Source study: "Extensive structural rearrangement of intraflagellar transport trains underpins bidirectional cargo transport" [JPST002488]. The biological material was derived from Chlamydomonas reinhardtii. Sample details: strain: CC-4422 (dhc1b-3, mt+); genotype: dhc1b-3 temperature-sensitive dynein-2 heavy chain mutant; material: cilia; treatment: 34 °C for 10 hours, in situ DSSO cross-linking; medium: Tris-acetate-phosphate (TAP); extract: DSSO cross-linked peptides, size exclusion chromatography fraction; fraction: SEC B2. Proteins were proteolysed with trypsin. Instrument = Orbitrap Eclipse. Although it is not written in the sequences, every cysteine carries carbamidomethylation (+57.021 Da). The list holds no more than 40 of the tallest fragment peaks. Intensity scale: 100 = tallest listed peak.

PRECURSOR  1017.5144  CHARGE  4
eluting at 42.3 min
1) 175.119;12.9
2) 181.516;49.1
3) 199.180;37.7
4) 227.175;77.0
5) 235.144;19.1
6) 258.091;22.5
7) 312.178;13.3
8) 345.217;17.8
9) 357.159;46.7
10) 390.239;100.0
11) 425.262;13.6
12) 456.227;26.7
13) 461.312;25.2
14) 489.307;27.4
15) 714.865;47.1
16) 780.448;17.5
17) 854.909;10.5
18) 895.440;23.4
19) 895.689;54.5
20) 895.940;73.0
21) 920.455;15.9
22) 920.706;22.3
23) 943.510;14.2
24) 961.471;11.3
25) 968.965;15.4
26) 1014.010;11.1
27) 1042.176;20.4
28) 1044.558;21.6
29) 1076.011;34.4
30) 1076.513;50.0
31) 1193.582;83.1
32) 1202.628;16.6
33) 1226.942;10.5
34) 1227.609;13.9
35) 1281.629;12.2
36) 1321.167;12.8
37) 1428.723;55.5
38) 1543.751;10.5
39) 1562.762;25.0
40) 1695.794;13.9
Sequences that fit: {"LLYVPCVVPDHSRPDYIATIDVDPESATYQQVIHR": "90%"}
PTMs: only the fixed ones
Molecular formula: C182H280N48O56S
Monoisotopic mass: 4066.0259 Da
Bonds covered: 12 of 34
Protein's organism: Chlamydomonas reinhardtii
Neutral mass: 4066.028 Da
Order taken from the database: P5-V22, P24-E25, S26-A27, Q30-V32
Assigned peaks:
b3	390.239
y31+++	1193.582
b2	227.175
y12	1428.723
y12++	714.865
VPC internal	357.159
a2	199.180
b4	489.307
VPCV internal	456.227
a4	461.312
b28++	1562.762
PC internal	258.091
y8	1044.558
b28+++	1042.176
y6	780.448
y10	1202.628
y7	943.510
y3	425.262
y2	312.178
y1	175.119
y13	1543.751